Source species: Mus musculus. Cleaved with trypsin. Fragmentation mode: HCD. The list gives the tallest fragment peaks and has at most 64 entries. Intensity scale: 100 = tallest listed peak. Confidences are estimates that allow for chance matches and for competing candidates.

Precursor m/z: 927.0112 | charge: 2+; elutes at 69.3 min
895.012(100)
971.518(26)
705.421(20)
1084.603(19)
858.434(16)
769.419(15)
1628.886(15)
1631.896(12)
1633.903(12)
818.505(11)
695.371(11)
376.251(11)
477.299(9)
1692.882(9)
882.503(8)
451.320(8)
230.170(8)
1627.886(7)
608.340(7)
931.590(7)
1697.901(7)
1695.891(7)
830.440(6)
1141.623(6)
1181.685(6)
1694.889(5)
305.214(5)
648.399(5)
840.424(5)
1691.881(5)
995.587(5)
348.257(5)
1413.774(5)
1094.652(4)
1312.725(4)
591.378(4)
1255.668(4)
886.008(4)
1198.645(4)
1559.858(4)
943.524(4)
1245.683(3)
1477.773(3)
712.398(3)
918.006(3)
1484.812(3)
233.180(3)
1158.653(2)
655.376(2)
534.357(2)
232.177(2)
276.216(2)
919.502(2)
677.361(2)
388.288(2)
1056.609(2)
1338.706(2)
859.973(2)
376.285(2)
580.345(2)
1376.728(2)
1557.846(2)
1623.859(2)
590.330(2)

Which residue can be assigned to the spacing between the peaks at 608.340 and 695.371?
A gap of 87.031 fits serine (S), residue mass 87.032.

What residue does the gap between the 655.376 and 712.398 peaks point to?
The gap amounts to 57.022; the matching residue is glycine (G) at residue mass 57.021.

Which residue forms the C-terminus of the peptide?
Lysine, symbol K.

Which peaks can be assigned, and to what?
451.320 -> y1 | 655.376 -> y3 | 712.398 -> y4 | 769.419 -> y5 | 882.503 -> y6 | 995.587 -> y7 | 1158.653 -> y8 | 1245.683 -> y9 | 1376.728 -> y10 | 1477.773 -> y11 | 376.251 -> b1 | 477.299 -> b2 | 608.340 -> b3 | 695.371 -> b4 | 858.434 -> b5 | 971.518 -> b6 | 1084.603 -> b7 | 1141.623 -> b8 | 1198.645 -> b9 | 1255.668 -> b10 | 534.357 -> y2-CH4SO | 591.378 -> y3-CH4SO | 648.399 -> y4-CH4SO | 705.421 -> y5-CH4SO | 818.505 -> y6-CH4SO | 931.590 -> y7-CH4SO | 1094.652 -> y8-CH4SO | 1181.685 -> y9-CH4SO | 1312.725 -> y10-CH4SO | 1413.774 -> y11-CH4SO | 590.330 -> b3-H2O | 677.361 -> b4-H2O | 840.424 -> b5-H2O | 1338.706 -> b11-CH4SO | 348.257 -> a1 | 580.345 -> a3 | 830.440 -> a5 | 943.524 -> a6 | 1056.609 -> a7 | 895.012 -> prec-CH4SO^2+ | 918.006 -> prec-H2O^2+ | 305.214 -> whole tag

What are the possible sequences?
[+304.2071]-ATMSYLLGGGM[+15.9949]K[+304.2071]
How sure: high, 99%